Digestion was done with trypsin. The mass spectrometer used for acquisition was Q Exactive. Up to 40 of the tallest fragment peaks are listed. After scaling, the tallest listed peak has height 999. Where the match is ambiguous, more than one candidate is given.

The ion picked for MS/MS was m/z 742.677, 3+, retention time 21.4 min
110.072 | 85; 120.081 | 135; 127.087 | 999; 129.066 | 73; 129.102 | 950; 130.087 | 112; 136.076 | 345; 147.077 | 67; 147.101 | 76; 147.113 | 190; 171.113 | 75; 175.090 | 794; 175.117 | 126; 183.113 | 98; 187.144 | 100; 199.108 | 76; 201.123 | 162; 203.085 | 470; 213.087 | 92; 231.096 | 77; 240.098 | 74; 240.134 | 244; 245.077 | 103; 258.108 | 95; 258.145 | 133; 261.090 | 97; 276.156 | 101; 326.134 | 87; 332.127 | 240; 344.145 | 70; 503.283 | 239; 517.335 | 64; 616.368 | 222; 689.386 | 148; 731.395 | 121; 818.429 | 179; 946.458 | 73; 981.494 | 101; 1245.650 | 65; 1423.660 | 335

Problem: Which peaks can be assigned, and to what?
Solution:
147.11 y1
276.16 y2
503.28 y5
616.37 y6
731.40 y7
818.43 y8
981.49 y9
1423.66 y13
203.09 b2
332.13 b3
129.10 y1-H2O
130.09 y1-NH3
258.15 y2-H2O
175.09 a2
171.11 int. IG
199.11 int. PT
213.09 int. TE-H2O
231.10 int. TE
245.08 int. DE
261.09 int. ME
326.13 int. EVD-H2O
344.15 int. EVD
136.08 Imm-Y

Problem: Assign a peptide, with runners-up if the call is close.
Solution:
1. AMEVDEKPTEDYSDIGGLEK, secure, 99%

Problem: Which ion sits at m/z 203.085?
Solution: Ion b2 is the peak at m/z 203.085: the first 2 residues (AM), charge 1+.

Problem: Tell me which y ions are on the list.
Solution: y1, y2, y5, y6, y7, y8, y9 and y13.

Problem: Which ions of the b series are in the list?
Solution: b2 and b3.

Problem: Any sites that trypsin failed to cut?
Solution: None.